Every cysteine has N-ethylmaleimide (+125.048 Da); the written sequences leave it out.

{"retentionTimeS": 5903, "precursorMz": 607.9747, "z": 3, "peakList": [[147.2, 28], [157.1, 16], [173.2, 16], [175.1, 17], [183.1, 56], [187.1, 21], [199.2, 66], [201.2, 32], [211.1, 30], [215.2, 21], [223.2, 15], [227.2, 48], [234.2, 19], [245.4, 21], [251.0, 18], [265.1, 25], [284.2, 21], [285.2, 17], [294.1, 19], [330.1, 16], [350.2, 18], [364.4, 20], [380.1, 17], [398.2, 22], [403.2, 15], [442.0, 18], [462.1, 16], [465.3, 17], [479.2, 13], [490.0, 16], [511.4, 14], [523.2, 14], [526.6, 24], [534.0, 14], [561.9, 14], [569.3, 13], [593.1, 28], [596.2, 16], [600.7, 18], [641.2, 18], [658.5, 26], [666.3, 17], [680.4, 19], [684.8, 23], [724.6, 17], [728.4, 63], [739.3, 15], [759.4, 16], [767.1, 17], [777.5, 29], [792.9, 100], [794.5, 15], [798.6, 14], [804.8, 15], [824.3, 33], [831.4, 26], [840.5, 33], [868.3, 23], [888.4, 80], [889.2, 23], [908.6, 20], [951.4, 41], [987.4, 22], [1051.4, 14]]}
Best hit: ILLGLNFYGM(ox)DYATSK [firm]
Error: +0.2 ppm
Bonds covered: 7 of 15
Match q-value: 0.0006
Organism: Homo sapiens
Fragment assignments:
m/z 147.2: y1
m/z 199.2: a2
m/z 227.2: b2
m/z 234.2: y2
m/z 526.6: y9++
m/z 569.3: y5
m/z 798.6: y14++
m/z 831.4: y7
m/z 888.4: y8
m/z 889.2: y8 isotope
m/z 1051.4: y9

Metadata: Organisms in this study: Homo sapiens and Mus musculus. Sample conditions: extract: in-gel tryptic digest. The protein sample was treated with trypsin for digestion. Recorded with HCD fragmentation (instrument: Orbitrap Fusion Lumos). Fragment tolerance: 0.5 m/z.